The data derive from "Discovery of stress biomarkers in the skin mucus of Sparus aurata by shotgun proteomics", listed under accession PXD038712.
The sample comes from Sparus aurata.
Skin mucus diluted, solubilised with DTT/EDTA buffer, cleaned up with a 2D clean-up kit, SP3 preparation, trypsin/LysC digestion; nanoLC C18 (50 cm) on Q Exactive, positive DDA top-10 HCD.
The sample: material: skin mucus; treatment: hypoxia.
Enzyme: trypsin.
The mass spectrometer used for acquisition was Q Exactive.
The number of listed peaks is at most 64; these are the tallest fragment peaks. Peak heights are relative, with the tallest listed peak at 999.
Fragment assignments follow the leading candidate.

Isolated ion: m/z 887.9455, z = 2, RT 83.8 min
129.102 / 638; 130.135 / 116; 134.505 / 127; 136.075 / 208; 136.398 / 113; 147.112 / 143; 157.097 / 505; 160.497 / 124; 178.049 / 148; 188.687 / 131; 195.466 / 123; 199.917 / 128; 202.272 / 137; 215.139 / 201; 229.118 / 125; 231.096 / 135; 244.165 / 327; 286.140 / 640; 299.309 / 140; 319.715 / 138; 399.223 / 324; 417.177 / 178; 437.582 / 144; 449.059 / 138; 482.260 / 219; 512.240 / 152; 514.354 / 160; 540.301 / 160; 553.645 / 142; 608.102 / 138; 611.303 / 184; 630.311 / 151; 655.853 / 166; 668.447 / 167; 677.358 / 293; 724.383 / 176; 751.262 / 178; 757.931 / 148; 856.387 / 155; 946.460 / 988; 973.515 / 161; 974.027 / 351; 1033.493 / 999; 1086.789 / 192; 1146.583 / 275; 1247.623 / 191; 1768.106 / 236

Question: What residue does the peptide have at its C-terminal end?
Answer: Lysine, K.

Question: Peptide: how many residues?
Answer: Residue count: 17.

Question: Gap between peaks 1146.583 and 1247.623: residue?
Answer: The gap is 101.040, which matches threonine (T), residue mass 101.048.

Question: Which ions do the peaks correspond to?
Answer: 147.11 y1 +K; 244.17 y2 +P; 677.36 y6; 946.46 y9 +PGD; 1033.49 y10 +S; 1146.58 y11 +I; 1247.62 y12 +T; 157.10 b2 +GV; 286.14 b3 +E; 399.22 b4 +I; 611.30 b6-H2O; 724.38 b7-H2O; 129.10 a2; 215.14 int. TI; 229.12 int. VE; 231.10 int. ET

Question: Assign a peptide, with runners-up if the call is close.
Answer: GVEIETISPGDGQTFPK (near certain, 99%)

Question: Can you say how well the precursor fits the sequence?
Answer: The calculated m/z is 887.9465, so the error is -1.2 ppm.

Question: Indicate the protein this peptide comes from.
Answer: peptidylprolyl isomerase (fkbp1aa, A0A671VVH3), residues 2 to 18.

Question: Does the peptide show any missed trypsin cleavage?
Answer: None were missed.